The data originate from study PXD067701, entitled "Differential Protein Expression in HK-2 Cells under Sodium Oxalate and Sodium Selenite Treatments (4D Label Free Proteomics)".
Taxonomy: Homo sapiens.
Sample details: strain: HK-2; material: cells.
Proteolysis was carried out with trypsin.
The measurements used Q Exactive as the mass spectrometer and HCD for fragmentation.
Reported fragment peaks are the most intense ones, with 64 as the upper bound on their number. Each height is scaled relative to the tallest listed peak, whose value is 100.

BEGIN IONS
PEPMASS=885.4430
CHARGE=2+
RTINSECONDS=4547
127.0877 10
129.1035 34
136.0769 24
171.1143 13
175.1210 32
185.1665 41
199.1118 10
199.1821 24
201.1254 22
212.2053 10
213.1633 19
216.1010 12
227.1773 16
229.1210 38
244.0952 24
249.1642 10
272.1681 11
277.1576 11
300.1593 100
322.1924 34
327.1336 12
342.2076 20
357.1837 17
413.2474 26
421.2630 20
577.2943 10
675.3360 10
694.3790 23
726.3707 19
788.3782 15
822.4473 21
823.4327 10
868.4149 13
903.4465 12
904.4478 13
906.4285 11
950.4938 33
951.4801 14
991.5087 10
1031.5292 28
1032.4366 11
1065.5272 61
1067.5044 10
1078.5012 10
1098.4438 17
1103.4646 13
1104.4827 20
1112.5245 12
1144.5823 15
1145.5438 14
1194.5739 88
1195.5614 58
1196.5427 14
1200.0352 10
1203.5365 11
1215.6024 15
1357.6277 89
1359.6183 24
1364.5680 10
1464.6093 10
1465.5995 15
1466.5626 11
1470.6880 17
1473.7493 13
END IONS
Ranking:
#1 ADILYEDQQC(cam)LVFR	99%
Elemental formula: C78H120N20O25S | Calculated monoisotopic mass: 1768.8454 Da | Share of listed intensity explained: 41% | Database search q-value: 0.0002 | Protein match: Adenosine 5'-monophosphoramidase HINT2 (HINT2, Q9BX68) | Location: 66-79 | Protein's organism: Homo sapiens | Observed mass: 1768.871 Da | Order taken from the database: A1-I3, C10-L11
Fragment matches: {"136.0769": "imm. Y", "175.1210": "y1", "272.1681": "a3", "300.1593": "b3", "322.1924": "y2", "342.2076": "DIL internal", "413.2474": "b4", "421.2630": "y3", "694.3790": "y5", "822.4473": "y6", "950.4938": "y7", "1065.5272": "y8", "1194.5739": "y9", "1357.6277": "y10"}